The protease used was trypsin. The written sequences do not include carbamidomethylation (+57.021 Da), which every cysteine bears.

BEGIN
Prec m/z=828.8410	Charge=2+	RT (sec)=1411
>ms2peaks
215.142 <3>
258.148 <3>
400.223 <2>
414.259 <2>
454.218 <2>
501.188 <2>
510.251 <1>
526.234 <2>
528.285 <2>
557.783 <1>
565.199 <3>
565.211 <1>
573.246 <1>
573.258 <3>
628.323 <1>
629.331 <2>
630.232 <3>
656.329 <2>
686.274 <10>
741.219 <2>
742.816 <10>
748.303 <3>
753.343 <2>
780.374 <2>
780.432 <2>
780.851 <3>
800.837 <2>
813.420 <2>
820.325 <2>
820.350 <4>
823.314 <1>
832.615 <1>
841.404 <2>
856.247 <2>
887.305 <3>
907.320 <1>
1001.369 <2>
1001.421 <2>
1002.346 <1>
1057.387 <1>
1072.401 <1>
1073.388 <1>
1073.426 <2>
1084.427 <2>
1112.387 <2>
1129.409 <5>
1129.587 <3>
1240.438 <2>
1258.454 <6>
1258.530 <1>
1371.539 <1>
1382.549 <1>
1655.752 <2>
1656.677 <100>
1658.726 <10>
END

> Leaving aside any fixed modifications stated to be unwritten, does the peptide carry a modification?
Yes, it has phosphorylation on Y10.

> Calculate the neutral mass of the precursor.
Evaluating 2 × (m/z − 1.00728) gives 1655.667 Da.

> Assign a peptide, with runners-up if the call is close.
GDLLEGANAY(ph)HCEK
P(correct): 99%

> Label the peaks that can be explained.
- y4, 573.25
- y6, 887.31
- y7, 1001.37
- y7²⁺, 501.19
- y8, 1072.40
- y9, 1129.41
- y9²⁺, 565.21
- y10, 1258.45
- y11, 1371.54
- y11²⁺, 686.27
- y12²⁺, 742.82
- b7, 656.33
- b9, 841.40
- b10, 1084.43
- y9-NH3, 1112.39
- y10-H2O, 1240.44
- b5-H2O, 510.25
- b8-NH3, 753.34
- a3, 258.15
- prec-NH3²⁺, 820.33
- prec, 1656.68

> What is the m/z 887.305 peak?
The peak at m/z 887.305 belongs to y6, i.e. the last 6 residues (AYHCEK), charge 1+.

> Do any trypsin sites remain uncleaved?
No missed cleavages.